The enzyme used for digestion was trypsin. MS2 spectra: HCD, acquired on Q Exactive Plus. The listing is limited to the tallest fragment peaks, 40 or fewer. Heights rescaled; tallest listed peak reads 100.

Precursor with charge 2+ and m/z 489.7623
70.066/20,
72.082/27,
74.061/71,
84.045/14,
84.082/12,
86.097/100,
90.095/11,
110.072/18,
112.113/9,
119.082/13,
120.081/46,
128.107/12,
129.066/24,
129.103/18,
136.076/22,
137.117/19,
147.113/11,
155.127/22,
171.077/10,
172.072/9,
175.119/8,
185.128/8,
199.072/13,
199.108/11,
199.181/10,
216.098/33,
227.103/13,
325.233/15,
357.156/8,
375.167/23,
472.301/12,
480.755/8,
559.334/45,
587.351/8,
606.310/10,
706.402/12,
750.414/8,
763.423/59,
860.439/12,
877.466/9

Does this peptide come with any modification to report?
Yes. To report: a heavy SILAC label on K9.

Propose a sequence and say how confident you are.
TNGFSFGLK(+8.01) 0.99

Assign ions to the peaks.
m/z 74.061: a1
m/z 86.097: Imm-L/I
m/z 120.081: Imm-F
m/z 137.117: y1-H2O
m/z 155.127: y1
m/z 172.072: int(NG)
m/z 199.072: b2-NH3
m/z 216.098: b2
m/z 325.233: y3
m/z 472.301: y4
m/z 480.755: precursor-H2O++
m/z 559.334: y5
m/z 706.402: y6
m/z 763.423: y7
m/z 860.439: y8-NH3
m/z 877.466: y8

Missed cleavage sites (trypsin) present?
No missed sites.

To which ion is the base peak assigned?
At m/z 86.097 the ion is Imm-L/I, which denotes the immonium ion of leucine or isoleucine.